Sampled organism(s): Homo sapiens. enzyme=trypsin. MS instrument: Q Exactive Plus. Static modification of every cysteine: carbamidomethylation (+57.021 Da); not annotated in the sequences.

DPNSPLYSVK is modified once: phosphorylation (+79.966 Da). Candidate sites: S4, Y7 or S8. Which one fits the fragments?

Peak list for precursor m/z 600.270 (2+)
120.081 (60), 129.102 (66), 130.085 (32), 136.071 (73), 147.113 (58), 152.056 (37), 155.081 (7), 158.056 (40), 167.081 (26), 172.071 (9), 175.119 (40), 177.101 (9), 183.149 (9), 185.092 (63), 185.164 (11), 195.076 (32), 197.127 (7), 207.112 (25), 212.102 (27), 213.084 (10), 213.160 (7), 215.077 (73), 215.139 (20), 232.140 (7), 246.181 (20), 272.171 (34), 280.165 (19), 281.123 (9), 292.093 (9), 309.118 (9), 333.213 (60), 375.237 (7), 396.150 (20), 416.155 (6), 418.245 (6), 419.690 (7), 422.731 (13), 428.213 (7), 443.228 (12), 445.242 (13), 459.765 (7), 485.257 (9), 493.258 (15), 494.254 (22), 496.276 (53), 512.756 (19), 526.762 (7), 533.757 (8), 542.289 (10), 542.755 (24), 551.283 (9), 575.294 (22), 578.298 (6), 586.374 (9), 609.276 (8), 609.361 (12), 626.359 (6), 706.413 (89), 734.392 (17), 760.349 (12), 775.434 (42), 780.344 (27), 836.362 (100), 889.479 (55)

The modification is on S4: DPNS[Phospho]PLYSVK. The evidence from y4 at 496.276, y5 at 609.361 and y6 at 706.413 fits S4 and not Y7. It is S4, and not S8, that fits y3 at 333.213, y4 at 496.276 and y6 at 706.413.

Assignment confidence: firm, 99%
Peaks accounted for: y6 (706.413) | y1-H2O (129.102) | a2 (185.092) | y3 (333.213) | y1 (147.113) | y8-H3PO4 (889.479) | y4 (496.276) | y7-H3PO4 (775.434) | y1-NH3 (130.085) | b2-H2O (195.076) | y9²⁺ (542.755) | y2 (246.181) | b4-H3PO4 (396.150) | y8-H3PO4²⁺ (445.242) | y5 (609.361) | b2 (213.084) | b3-H2O (309.118) | precursor-H3PO4²⁺ (551.283)